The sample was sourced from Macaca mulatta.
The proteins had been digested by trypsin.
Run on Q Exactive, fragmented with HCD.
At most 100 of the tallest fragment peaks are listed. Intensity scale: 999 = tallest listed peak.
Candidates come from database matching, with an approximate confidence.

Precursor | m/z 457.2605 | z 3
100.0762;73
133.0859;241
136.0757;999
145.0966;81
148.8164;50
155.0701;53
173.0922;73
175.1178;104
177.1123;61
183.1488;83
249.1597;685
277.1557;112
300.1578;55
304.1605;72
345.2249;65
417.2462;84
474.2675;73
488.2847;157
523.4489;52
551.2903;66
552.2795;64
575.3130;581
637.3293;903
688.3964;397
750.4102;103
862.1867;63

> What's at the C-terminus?
Arginine, R.

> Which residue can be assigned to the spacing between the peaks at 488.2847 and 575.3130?
With a residue mass of 87.0320, serine (S) matches the gap of 87.0283.

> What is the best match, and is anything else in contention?
ATIADPILSALER
Estimated probability: 0.99
Also possible: none found

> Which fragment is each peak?
mz,ion
145.0966,a2
173.0922,b2
175.1178,y1
304.1605,y2
417.2462,y3
488.2847,y4
551.2903,b6-H2O
575.3130,y5
688.3964,y6

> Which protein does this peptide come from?
Chromosome 20 C16orf89 homolog (C20H16orf89, A0A5F7Z7T4), residues 33 to 45.

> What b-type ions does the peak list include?
b2.

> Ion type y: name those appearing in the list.
y1, y2, y3, y4, y5 and y6.